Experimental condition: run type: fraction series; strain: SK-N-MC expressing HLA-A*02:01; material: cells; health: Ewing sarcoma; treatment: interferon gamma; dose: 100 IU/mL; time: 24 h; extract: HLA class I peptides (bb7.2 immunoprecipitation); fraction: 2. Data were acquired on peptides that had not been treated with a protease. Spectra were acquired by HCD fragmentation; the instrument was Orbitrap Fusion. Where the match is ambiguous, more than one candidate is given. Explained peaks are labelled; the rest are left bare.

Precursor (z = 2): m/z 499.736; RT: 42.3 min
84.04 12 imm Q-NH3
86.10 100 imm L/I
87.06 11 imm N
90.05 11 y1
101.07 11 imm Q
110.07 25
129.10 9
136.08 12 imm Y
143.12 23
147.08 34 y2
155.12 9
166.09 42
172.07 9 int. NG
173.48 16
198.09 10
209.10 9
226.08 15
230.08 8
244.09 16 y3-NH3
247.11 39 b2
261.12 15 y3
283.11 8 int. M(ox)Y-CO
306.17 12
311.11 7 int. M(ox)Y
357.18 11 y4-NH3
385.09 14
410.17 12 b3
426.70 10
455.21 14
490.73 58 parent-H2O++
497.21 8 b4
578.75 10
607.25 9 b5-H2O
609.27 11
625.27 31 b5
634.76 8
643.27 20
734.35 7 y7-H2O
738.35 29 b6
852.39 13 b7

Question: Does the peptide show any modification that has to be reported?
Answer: Yes, the peptide is modified: oxidation on M2.

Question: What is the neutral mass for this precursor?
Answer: Multiplying (m/z − 1.00728) by 2 gives a neutral mass of 997.457 Da.

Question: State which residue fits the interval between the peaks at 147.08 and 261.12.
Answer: Observed difference: 114.04. Matching residue: asparagine (N). Residue mass: 114.04.

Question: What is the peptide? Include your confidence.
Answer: VM(ox)YSQINGA
Chance of being right: 0.99

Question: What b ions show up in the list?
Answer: b2, b3, b4, b5, b6 and b7.

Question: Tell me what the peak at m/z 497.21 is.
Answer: The ion at m/z 497.21 is b4, corresponding to the first 4 residues (VMYS), charge 1+.